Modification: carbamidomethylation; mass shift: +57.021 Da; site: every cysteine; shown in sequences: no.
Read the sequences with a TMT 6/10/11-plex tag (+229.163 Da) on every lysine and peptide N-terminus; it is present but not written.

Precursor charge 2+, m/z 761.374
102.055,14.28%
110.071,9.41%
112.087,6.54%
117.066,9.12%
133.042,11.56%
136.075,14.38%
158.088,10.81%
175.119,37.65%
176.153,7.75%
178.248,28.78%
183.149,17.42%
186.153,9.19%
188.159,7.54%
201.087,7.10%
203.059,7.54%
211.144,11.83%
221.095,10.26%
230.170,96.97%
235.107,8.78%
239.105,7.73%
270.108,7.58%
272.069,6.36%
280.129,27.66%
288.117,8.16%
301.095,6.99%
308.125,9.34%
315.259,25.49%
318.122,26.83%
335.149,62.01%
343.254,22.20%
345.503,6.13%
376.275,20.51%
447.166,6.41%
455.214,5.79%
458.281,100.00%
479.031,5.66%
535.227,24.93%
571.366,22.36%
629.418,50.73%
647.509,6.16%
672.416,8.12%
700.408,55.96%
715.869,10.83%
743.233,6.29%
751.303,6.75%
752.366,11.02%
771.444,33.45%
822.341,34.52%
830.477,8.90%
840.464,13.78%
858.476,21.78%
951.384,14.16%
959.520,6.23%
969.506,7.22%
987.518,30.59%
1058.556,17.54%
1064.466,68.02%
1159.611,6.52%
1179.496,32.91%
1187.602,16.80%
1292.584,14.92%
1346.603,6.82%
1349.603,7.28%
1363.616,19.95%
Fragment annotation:
| m/z | ion |
|---|---|
| 175.119 | y1+ |
| 335.149 | y2+ |
| 535.227 | y4+ |
| 751.303 | y6+ |
| 822.341 | y7+ |
| 951.384 | y8+ |
| 1064.466 | y9+ |
| 1179.496 | y10+ |
| 343.254 | b1+ |
| 458.281 | b2+ |
| 571.366 | b3+ |
| 700.408 | b4+ |
| 771.444 | b5+ |
| 858.476 | b6+ |
| 987.518 | b7+ |
| 1058.556 | b8+ |
| 1187.602 | b9+ |
| 318.122 | y2-NH3+ |
| 447.166 | y3-NH3+ |
| 840.464 | b6-H2O+ |
| 969.506 | b7-H2O+ |
| 315.259 | a1+ |
| 672.416 | a4+ |
| 830.477 | a6+ |
| 959.520 | a7+ |
| 1159.611 | a9+ |
| 752.366 | parent-H2O++ |
| 201.087 | internal EA |
| 270.108 | internal EAS-H2O |
| 288.117 | internal EAS |
| 102.055 | imm. E |
| 112.087 | imm. R-NH3 |
| 133.042 | imm. C(cam) |
| 230.170 | tag ion |
Putative IDs:
1) LDIEASEAECR | 0.99
Mods: only the fixed ones
Molecular formula: C59[13C]4H105N16[15N]O24S
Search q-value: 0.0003
Observed mass: 1520.733 Da
Order not shown by the fragments: none

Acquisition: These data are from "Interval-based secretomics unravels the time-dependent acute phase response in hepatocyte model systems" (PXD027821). Organism(s): Homo sapiens. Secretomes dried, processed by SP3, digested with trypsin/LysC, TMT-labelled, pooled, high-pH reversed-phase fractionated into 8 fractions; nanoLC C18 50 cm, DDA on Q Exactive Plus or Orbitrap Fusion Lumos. Conditions of this sample: material: secretome (cell culture supernatant). Protease used: trypsin.